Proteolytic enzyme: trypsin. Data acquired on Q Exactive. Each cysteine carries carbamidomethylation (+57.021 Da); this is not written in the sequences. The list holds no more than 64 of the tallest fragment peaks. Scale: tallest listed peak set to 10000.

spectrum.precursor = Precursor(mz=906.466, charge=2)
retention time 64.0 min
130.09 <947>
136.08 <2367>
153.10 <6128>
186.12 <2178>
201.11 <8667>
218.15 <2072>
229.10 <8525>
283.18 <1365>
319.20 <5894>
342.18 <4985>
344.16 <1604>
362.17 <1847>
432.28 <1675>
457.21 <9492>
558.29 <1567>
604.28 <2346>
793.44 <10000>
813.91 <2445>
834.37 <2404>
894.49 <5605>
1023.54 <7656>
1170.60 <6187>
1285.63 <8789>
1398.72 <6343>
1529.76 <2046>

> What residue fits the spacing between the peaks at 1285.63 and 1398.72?
The residue matching the gap of 113.09 is leucine or isoleucine (L/I), residue mass 113.08.

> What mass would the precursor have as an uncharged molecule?
The neutral mass is 1810.917 Da, from (m/z − 1.00728) × 2.

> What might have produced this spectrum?
GKPMLDFETPTYITAK
Est. probability: 99%

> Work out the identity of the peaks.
{"y1-NH3": 130.09, "immonium Y": 136.08, "b2": 186.12, "internal PM-CO": 201.11, "y2": 218.15, "internal PM": 229.10, "b3": 283.18, "y3": 319.20, "internal PML": 342.18, "internal PTY-H2O": 344.16, "internal PTY": 362.17, "y4": 432.28, "internal PMLD": 457.21, "internal PMLDF": 604.28, "y7": 793.44, "y14^2": 813.91, "y8": 894.49, "y9": 1023.54, "y10": 1170.60, "y11": 1285.63, "y12": 1398.72, "y13": 1529.76}

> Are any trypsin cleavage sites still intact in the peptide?
None were missed.

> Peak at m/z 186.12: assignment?
The ion b2 gives the peak at m/z 186.12; it corresponds to the first 2 residues (GK), charge 1+.

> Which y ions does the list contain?
y2, y3, y4, y7, y8, y9, y10, y11, y12, y13 and y14.